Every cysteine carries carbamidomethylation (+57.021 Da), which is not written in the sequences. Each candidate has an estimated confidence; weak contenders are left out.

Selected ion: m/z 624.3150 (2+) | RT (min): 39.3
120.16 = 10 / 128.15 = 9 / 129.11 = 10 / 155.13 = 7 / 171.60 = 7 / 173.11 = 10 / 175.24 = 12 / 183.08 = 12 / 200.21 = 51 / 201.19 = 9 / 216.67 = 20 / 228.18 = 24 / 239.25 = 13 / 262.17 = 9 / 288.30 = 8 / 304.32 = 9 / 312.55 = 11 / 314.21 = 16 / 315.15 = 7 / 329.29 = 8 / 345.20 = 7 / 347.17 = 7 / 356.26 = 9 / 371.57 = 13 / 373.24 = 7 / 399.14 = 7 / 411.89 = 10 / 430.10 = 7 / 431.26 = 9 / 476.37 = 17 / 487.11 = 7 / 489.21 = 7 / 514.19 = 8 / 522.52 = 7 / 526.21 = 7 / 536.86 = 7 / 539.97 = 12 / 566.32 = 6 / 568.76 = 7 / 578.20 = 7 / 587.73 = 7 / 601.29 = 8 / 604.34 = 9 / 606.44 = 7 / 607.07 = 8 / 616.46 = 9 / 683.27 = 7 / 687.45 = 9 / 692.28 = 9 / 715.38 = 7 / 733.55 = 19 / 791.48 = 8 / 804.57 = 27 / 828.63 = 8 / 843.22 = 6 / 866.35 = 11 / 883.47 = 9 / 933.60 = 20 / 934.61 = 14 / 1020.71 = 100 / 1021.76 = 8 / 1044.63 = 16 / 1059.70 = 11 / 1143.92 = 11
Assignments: 175.24 -> y1 +R | 288.30 -> y2 +L | 476.37 -> y4 +ST | 604.34 -> y5 +Q | 733.55 -> y6 +E | 804.57 -> y7 +A | 933.60 -> y8 +E | 1020.71 -> y9 +S | 228.18 -> b2 +NL | 200.21 -> a2 | 934.61 -> y8 M+1 | 1021.76 -> y9 M+1
Possible sequences:
* NLSEAEQSTLR | very high, 99%
Elemental formula: C50H86N16O21
Calculated monoisotopic mass: 1246.6153 Da
Precursor mass error: +0.1 ppm
Explained intensity: 40%
Cleavages seen: 8 of 10
Measured neutral mass: 1246.615 Da
Order not fixed by the main ion series: N1-L2, S8-T9

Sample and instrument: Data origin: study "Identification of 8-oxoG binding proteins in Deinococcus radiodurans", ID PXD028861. Sample origin: Deinococcus radiodurans R1 = ATCC 13939 = DSM 20539. Recorded for this sample: strain: R1 (ATCC 13939); material: whole-cell lysate; genotype: wild type; treatment: 8-oxoG-modified RNA bait; medium: TGY; time: harvested at OD600 0.8; extract: RNA affinity pull-down eluate. enzyme=trypsin. Fragmented using HCD. Fragment m/z values are accurate only to about 0.5.